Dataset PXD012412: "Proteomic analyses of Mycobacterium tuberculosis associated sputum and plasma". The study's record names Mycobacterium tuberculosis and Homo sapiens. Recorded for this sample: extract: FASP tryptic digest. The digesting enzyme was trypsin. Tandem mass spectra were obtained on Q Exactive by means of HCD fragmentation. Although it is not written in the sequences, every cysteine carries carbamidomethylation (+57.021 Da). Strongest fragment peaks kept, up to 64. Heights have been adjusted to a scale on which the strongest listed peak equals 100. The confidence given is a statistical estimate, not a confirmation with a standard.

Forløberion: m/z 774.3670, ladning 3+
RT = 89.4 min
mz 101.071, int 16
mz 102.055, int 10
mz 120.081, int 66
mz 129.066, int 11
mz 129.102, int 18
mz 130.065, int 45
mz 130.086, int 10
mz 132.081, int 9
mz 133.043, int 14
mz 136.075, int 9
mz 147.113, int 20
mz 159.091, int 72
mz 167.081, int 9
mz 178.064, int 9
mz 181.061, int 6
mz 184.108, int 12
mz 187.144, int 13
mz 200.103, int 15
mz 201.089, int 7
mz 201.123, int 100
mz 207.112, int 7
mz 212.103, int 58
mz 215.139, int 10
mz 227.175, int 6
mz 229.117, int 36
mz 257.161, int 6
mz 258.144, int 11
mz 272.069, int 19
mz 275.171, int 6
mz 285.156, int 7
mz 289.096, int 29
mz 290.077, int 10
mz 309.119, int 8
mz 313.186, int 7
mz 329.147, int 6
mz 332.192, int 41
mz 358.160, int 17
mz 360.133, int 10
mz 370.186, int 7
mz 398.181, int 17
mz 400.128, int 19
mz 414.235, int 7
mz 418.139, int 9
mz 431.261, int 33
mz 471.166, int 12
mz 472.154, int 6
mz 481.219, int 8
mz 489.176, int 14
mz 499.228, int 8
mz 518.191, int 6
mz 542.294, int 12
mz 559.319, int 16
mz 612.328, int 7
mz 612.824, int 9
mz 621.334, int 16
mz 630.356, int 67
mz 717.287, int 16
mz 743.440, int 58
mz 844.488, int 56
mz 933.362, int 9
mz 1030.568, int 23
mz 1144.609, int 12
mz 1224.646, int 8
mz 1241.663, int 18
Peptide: DIECQAESFPNWTLAQVGQK - firm, 99%
Calculated mass: 2320.0794 Da; Precursor mass error: -0.1 ppm; Bond coverage: 16 of 19; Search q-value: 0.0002; Protein match: Mucin-5B (MUC5B, Q9HC84); Residues: 1546-1565; Neutral mass: 2320.079 Da; Order not fixed by the main ion series: D1-I2, Q5-A6, E7-S8
Peak labels:
101.071  Q immonium
102.055  E immonium
120.081  F immonium
129.102  y1-H2O
130.086  y1-NH3
133.043  C(cam) immonium
147.113  y1
159.091  W immonium
184.108  PN-CO internal
187.144  TL-CO internal
200.103  QA internal
201.089  AE internal
201.123  a2
212.103  PN internal
215.139  TL internal
229.117  b2
257.161  y2-H2O
258.144  y2-NH3
275.171  y2
285.156  QVG internal
289.096  CQ internal
313.186  LAQ internal
329.147  QAE internal
332.192  y3
358.160  b3
360.133  CQA internal
398.181  PNW internal
400.128  ECQ-H2O internal
414.235  y4-NH3
418.139  ECQ internal
431.261  y4
489.176  ECQA internal
499.228  PNWT internal
518.191  b4
542.294  y5-NH3
559.319  y5
612.328  y11-H2O++
612.824  y11-NH3++
621.334  y11++
630.356  y6
717.287  b6
743.440  y7
844.488  y8
933.362  b8
1030.568  y9
1144.609  y10
1224.646  y11-NH3
1241.663  y11